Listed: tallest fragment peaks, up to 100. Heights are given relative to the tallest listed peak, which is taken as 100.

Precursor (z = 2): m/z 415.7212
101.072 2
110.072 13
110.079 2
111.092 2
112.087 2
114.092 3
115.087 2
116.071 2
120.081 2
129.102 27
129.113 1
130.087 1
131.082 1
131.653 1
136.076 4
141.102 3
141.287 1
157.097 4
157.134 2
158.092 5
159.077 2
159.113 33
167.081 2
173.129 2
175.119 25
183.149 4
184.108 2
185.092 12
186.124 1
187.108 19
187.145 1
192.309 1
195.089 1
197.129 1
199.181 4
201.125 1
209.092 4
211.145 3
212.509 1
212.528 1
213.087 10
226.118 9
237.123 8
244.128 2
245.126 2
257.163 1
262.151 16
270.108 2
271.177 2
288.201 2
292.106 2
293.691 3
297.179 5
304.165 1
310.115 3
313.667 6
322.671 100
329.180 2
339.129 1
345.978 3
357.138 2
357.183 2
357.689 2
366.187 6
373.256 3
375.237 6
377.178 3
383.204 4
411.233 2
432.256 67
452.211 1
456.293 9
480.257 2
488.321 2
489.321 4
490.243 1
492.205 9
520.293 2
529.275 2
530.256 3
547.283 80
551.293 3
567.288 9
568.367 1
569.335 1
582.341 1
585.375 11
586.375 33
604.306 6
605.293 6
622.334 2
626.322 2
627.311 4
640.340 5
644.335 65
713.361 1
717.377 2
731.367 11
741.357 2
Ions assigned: 112.087 R-NH3 immonium, 129.113 R immonium, 157.097 internal SP-CO, 158.092 y1-NH3, 159.113 a2, 167.081 internal SP-H2O, 173.129 internal SL-CO, 175.119 y1, 185.092 internal SP, 187.108 b2, 201.125 internal SL, 213.087 internal PD, 270.108 internal PDG, 271.177 y2-NH3, 288.201 y2, 313.667 y6-H2O^2, 322.671 y6^2, 357.138 internal SPDG, 357.183 y7-H2O^2, 366.187 y7^2, 375.237 y3, 432.256 y4, 529.275 y5-H2O, 530.256 y5-NH3, 547.283 y5, 626.322 y6-H2O, 627.311 y6-NH3, 644.335 y6, 713.361 y7-H2O, 731.367 y7
Suggested sequence: VSPDGSLR
Confidence in the match: 99%
Molecular formula: C34H59N11O13
Calculated mass: 829.4294 Da
Explained intensity: 63%
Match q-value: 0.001
Measured neutral mass: 829.428 Da
Order not fixed by the main ion series: none

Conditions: Species in the dataset: Mus musculus and Rattus norvegicus. Proteins were cut into peptides with trypsin.